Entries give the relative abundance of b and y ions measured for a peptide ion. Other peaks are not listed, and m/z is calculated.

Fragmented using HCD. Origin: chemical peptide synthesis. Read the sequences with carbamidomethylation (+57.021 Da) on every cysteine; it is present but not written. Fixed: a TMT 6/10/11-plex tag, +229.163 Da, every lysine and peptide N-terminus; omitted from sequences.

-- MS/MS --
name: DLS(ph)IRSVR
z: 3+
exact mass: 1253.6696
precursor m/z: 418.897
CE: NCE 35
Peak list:
175.119 = 29 y1
181.113 = 2 y3^2
259.164 = 4 y4^2
274.187 = 6 y2
315.706 = 44 y5^2
345.197 = 60 b1
361.219 = 40 y3
458.281 = 100 b2

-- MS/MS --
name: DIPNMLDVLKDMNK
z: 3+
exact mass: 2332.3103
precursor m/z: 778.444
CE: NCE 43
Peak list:
345.197 = 100 b1
376.276 = 15 y1
458.281 = 35 b2
490.319 = 8 y2
547.326 = 4 y5^2
555.334 = 2 b3
603.868 = 3 y6^2
621.359 = 19 y3
653.402 = 13 y7^2
669.377 = 10 b4
710.915 = 4 y8^2
736.386 = 12 y4
767.457 = 2 y9^2
799.473 = 2 b10^2
800.417 = 6 b5
832.978 = 1 y10^2
856.987 = 4 b11^2
889.999 = 2 y11^2
913.501 = 2 b6
938.525 = 9 y12^2
995.068 = 1 y13^2
1028.528 = 9 b7
1093.644 = 3 y5
1127.597 = 2 b8
1206.728 = 2 y6
1240.681 = 1 b9
1420.823 = 1 y8

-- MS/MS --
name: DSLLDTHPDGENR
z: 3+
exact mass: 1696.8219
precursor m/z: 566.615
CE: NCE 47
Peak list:
175.119 = 41 y1
289.162 = 55 y2
344.156 = 2 y6^2
345.197 = 44 b1
432.229 = 82 b2
475.226 = 100 y4
545.313 = 78 b3
590.253 = 26 y5
658.397 = 25 b4
687.306 = 58 y6
773.424 = 80 b5
824.365 = 2 y7
874.472 = 5 b6
925.412 = 1 y8

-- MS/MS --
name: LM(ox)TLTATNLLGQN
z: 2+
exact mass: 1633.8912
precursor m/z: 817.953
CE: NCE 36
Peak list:
133.061 = 19 y1
261.119 = 22 y2
318.141 = 21 y3
343.254 = 21 b1
431.225 = 16 y4
490.290 = 20 b2
591.337 = 37 b3
704.421 = 91 b4
805.469 = 76 b5
876.506 = 58 b6
977.554 = 38 b7
1091.597 = 100 b8
1204.681 = 35 b9
1317.765 = 8 b10

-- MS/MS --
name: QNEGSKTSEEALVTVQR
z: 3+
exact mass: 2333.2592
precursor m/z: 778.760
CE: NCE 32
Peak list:
175.119 = 90 y1
303.178 = 20 y2
358.229 = 53 b1
402.246 = 16 y3
472.272 = 27 b2
503.294 = 29 y4
551.816 = 24 b6^2
601.314 = 35 b3
602.362 = 31 y5
645.856 = 12 b8^2
658.336 = 16 b4
710.378 = 31 b9^2
715.446 = 16 y6
745.368 = 20 b5
774.899 = 88 b10^2
786.483 = 39 y7
795.457 = 6 y12^2
810.417 = 100 b11^2
838.973 = 6 y13^2
866.960 = 57 b12^2
867.483 = 75 y14^2
915.526 = 31 y8
932.005 = 8 y15^2
967.018 = 6 b14^2
989.026 = 20 y16^2
1044.568 = 22 y9
1080.581 = 29 b16^2
1131.600 = 29 y10
1232.648 = 24 y11
1548.791 = 4 b10
1733.959 = 4 y14

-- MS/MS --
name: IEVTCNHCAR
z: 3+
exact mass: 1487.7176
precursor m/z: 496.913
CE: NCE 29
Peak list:
175.119 = 22 y1
246.156 = 18 y2
272.126 = 51 y4^2
329.148 = 20 y5^2
343.254 = 11 b1
406.187 = 100 y3
409.163 = 33 y6^2
459.687 = 28 y7^2
472.297 = 77 b2
509.221 = 14 y8^2
542.276 = 21 b7^2
543.246 = 75 y4
571.365 = 73 b3
573.743 = 10 y9^2
622.292 = 10 b8^2
657.289 = 55 y5
672.413 = 49 b4
817.319 = 34 y6
832.444 = 20 b5
918.367 = 11 y7
946.487 = 26 b6

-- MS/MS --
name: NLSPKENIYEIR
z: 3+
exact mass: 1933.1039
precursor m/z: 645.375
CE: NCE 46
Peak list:
175.119 = 100 y1
288.203 = 71 y2
344.213 = 65 b1
417.246 = 6 y3
457.297 = 34 b2
499.824 = 13 b5^2
544.329 = 41 b3
564.345 = 19 b6^2
580.309 = 9 y4
621.366 = 48 b7^2
677.908 = 5 b8^2
693.393 = 6 y5
695.898 = 5 y9^2
739.414 = 3 y10^2
759.440 = 3 b9^2
807.436 = 16 y6
880.503 = 2 b11^2
936.479 = 9 y7
1390.789 = 4 y9

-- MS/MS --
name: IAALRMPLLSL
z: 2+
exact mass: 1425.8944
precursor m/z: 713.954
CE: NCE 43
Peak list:
132.102 = 15 y1
219.134 = 43 y2
332.218 = 7 y3
343.254 = 77 b1
377.760 = 82 b5^2
414.291 = 51 b2
443.281 = 13 b6^2
485.328 = 100 b3
491.807 = 18 b7^2
542.355 = 18 y5
548.349 = 46 b8^2
598.413 = 48 b4
604.891 = 25 b9^2
648.407 = 16 b10^2
673.395 = 5 y6
754.514 = 10 b5
829.496 = 10 y7
942.581 = 7 y8
1013.618 = 16 y9
1084.655 = 64 y10
1095.691 = 8 b8
1208.775 = 3 b9